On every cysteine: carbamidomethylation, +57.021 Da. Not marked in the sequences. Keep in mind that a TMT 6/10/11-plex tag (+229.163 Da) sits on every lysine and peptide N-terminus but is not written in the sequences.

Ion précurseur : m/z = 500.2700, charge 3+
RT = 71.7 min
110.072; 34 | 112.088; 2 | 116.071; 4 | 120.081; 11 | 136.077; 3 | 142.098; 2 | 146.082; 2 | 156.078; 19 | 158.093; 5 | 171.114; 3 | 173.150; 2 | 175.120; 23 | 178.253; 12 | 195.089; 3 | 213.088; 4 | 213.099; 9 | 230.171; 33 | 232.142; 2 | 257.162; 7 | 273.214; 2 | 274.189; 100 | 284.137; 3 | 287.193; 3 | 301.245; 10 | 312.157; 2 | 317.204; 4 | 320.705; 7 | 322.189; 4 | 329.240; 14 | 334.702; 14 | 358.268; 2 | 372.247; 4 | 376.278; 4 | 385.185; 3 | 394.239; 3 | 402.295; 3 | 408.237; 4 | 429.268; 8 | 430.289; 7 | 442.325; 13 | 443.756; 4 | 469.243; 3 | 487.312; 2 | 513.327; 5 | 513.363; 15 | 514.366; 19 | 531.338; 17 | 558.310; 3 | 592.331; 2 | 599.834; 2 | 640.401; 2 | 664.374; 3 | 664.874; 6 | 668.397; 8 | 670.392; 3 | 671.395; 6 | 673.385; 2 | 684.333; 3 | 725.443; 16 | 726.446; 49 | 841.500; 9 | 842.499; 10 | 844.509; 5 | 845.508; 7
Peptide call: SITHFAVETAGH
How sure: firm
Next best: none close
Mods: only the fixed ones | Error: +6.9 ppm | Protein match: Bacterial Pleckstrin homology domain-containing protein (Dhaf_2968, B8FYR8) | Residues: 73-84
Identified fragments:
110.072 → imm. H
120.081 → imm. F
156.078 → y1
195.089 → y2-H2O
213.099 → y2
230.171 → cleaved tag
284.137 → y3
317.204 → b1
334.702 → b4++
385.185 → y4
402.295 → a2
408.237 → b5++
430.289 → b2
443.756 → b6++
513.327 → b3-H2O
531.338 → b3
640.401 → a4
668.397 → b4
684.333 → y7

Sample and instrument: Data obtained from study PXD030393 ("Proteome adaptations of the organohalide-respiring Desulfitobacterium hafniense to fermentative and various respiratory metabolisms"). Sample from Desulfitobacterium hafniense DCB-2. The sample: strain: DCB-2; material: cells; extract: OFF-Gel peptide fraction; fraction: 08. Digest: trypsin. Recorded with HCD fragmentation (instrument: Orbitrap Fusion Lumos).